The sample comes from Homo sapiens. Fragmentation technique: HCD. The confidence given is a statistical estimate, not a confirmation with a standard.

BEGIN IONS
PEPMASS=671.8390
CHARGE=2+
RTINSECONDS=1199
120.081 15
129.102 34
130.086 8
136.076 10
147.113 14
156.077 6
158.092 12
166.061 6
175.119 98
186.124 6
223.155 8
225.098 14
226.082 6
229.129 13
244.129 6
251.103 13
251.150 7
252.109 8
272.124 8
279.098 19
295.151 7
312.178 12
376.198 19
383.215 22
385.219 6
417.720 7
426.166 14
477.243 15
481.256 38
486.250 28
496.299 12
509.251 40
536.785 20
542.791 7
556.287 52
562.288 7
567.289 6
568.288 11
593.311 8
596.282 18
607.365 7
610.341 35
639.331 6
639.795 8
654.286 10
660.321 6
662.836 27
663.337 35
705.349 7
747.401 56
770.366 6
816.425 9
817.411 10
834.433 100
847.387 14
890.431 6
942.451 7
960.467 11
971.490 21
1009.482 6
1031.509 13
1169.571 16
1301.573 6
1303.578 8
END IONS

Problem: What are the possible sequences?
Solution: (-17.03)-QFLHSHNIAHR (very strong)

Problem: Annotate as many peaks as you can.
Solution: {"120.081": "imm. F", "158.092": "y1-NH3", "175.119": "y1", "223.155": "internal-LH-CO", "225.098": "internal-HS", "251.150": "internal-LH", "252.109": "internal-HN", "295.151": "y2-NH3", "312.178": "y2", "383.215": "y3", "417.720": "y7 2+", "477.243": "y8-H2O 2+", "481.256": "a4", "486.250": "y8 2+", "496.299": "y4", "509.251": "b4", "542.791": "y9 2+", "568.288": "a5", "593.311": "y5-NH3", "596.282": "b5", "610.341": "y5", "662.836": "p-H2O 2+", "663.337": "p-H2O 2+ M+1", "747.401": "y6", "816.425": "y7-H2O", "817.411": "y7-NH3", "834.433": "y7", "847.387": "b7", "942.451": "b8-H2O", "960.467": "b8", "971.490": "y8", "1031.509": "b9"}

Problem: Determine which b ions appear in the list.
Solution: b4, b5, b7, b8 and b9.

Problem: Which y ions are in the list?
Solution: y1, y2, y3, y4, y5, y6, y7, y8 and y9.